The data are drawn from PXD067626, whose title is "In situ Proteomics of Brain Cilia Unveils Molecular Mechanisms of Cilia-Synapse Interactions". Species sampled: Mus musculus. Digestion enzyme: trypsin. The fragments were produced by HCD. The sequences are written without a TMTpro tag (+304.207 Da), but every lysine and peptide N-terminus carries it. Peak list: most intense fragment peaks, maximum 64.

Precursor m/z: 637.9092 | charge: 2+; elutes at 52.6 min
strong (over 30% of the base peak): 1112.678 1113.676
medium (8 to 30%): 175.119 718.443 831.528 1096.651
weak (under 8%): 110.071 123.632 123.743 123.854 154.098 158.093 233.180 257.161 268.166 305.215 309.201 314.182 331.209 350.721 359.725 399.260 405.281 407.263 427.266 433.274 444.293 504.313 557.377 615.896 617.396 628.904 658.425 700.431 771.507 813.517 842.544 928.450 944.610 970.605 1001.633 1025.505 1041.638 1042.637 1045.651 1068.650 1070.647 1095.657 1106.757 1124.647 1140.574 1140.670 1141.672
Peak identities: {"y1+": 175.12, "y3+": 331.21, "y4+": 444.29, "y5+": 557.38, "y6+": 658.43, "y7+": 771.51, "y8+": 842.54, "b1+": 433.27, "b2+": 504.31, "b3+": 617.40, "b4+": 718.44, "b5+": 831.53, "b6+": 944.61, "b7+": 1001.63, "y1-NH3+": 158.09, "y2-NH3+": 257.16, "y3-NH3+": 314.18, "y4-NH3+": 427.27, "b4-H2O+": 700.43, "b5-H2O+": 813.52, "a1+": 405.28, "p-H2O++": 628.90, "internal ALTL": 399.26, "intact tag": 305.22}
Putative peptide: QALTLLGVR (near certain, 99%)
Mods: only the fixed ones
Calculated mass: 1273.8043 Da
Share of listed intensity explained: 31%
Bonds covered: 8 of 8
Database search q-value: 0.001
From protein: Unconventional myosin-Vb (Myo5b, P21271)
Residues: 310-318
Taxon: Mus musculus
Precursor neutral mass: 1273.804 Da
Stretches of unproven order: none